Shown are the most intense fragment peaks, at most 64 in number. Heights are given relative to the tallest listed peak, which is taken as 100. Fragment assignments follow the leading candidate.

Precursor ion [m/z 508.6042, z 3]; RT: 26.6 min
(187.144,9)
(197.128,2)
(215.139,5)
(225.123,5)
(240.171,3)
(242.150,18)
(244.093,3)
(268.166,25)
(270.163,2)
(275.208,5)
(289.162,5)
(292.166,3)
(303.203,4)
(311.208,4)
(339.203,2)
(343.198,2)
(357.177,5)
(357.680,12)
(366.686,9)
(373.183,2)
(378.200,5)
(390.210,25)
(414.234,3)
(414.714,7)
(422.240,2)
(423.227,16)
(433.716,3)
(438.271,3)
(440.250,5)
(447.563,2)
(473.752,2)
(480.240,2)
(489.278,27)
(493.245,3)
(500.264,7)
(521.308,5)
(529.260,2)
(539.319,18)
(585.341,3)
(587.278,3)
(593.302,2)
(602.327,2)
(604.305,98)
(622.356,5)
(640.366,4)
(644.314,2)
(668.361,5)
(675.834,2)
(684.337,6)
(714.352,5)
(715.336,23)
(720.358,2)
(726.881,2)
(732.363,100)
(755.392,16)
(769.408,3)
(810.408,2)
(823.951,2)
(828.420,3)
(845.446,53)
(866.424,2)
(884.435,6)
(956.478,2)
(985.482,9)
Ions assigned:
y2	275.208
y3	438.271
y4^2	270.163
y5	668.361
y6	755.392
y6^2	378.200
y7	884.435
y8^2	493.245
y10^2	593.302
y13^2	726.881
b3	268.166
b4	339.203
b5	440.250
b6	539.319
b7	640.366
b8	769.408
b10	985.482
y7-H2O	866.424
y7-H2O^2	433.716
b5-H2O	422.240
b6-H2O	521.308
b7-H2O	622.356
a3	240.171
a4	311.208
Hits:
1. ALT(-18.01)ATVTESETYKK	likely, 75%
2. ALTAT(-18.01)VTESETYKK	long shot, 10%
Same sequence; the site is what is uncertain.
Source protein: Meiotic expression up-regulated protein 6 PH domain-containing protein (CTHT_0073550, G0SHV9) | Residues: 203-216 | Precursor neutral mass: 1522.791 Da

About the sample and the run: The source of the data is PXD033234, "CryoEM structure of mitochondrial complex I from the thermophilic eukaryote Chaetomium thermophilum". organism=Thermochaetoides thermophila. Sample conditions: material: purified mitochondrial complex I. The enzyme used for digestion was trypsin. Mass spectrometer: Orbitrap Fusion Lumos. Fragmentation method: HCD.